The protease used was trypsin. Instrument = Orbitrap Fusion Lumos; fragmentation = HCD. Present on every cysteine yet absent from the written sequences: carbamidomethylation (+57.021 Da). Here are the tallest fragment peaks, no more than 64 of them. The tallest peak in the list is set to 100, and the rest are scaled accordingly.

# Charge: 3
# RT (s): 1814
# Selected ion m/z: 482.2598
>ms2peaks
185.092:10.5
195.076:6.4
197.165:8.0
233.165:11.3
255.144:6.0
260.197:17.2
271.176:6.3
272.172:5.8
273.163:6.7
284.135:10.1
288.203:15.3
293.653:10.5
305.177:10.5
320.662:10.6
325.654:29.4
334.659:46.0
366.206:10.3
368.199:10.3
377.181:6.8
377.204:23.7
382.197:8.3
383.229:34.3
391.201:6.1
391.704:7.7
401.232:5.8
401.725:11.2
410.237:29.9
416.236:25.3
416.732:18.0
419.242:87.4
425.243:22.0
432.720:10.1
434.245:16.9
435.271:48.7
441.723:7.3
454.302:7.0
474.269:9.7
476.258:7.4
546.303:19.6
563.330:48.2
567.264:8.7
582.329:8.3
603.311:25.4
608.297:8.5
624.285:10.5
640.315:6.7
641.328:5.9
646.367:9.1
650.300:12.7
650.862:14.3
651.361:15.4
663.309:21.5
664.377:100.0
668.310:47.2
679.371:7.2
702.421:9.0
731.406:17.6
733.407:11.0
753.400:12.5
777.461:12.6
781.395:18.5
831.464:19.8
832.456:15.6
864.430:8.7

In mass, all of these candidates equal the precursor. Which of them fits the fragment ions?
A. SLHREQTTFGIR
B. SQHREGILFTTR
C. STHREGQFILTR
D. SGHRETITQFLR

Answer: D
Tally of matched b and y ions: 3 for A, 1 for B, 4 for C and 15 for D.

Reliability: 0.99
Ion assignments: y2 +LR at 288.203, y3 +F at 435.271, y4 +Q at 563.330, y5 +T at 664.377, y6 +I at 777.461, y9++ +RET at 582.329, y10++ +H at 650.862, y10+++ at 434.245, y11++ +G at 679.371, b5 at 567.264, b5++ at 284.135, b6 +T at 668.310, b6++ at 334.659, b7 +I at 781.395, b7++ at 391.201, b8++ +T at 441.723, y2-NH3 at 271.176, y4-NH3 at 546.303, y5-H2O at 646.367, b6-H2O at 650.300, b6-H2O++ at 325.654, b7-H2O++ at 382.197, b8-H2O at 864.430, b8-H2O++ at 432.720, a6 at 640.315, a7 at 753.400, precursor-H2O+++ at 476.258, int(TQF) at 377.181, y10++ 13C at 651.361